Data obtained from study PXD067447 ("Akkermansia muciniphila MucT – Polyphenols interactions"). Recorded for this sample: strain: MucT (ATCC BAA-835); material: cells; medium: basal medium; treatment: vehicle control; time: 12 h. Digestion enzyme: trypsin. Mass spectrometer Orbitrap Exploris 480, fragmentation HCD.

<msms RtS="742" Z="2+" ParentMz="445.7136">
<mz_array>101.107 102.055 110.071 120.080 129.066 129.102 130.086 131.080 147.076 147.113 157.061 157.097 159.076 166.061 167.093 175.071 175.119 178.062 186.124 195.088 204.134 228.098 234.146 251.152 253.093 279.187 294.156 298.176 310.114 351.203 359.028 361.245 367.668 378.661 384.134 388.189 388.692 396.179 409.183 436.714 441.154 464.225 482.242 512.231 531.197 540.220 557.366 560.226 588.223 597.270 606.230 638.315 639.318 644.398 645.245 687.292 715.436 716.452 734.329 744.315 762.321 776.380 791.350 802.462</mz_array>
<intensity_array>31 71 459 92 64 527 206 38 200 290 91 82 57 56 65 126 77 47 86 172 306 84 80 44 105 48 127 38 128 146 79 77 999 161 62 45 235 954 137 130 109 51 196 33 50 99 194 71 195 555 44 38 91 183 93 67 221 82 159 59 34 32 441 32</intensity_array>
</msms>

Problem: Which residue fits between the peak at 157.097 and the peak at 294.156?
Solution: A residue mass of 137.059, that of histidine (H), matches the observed gap of 137.059.

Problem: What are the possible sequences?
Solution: VGHDMFGK
Match confidence: 0.99

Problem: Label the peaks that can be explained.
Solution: 147.113 is y1; 204.134 is y2; 351.203 is y3; 482.242 is y4; 597.270 is y5; 734.329 is y6; 367.668 is y6++; 791.350 is y7; 396.179 is y7++; 157.097 is b2; 294.156 is b3; 409.183 is b4; 540.220 is b5; 687.292 is b6; 744.315 is b7; 130.086 is y1-NH3; 186.124 is y2-H2O; 129.102 is a2; 512.231 is a5; 167.093 is internal GH-CO; 195.088 is internal GH; 253.093 is internal HD; 310.114 is internal GHD; 384.134 is internal HDM; 441.154 is internal GHDM; 101.107 is imm. K; 110.071 is imm. H; 120.080 is imm. F
Likely also present: SSASPVTIK (2+), giving 175.071 is b2; 361.245 is y3; 557.366 is y5; 644.398 is y6; 715.436 is y7; 802.462 is y8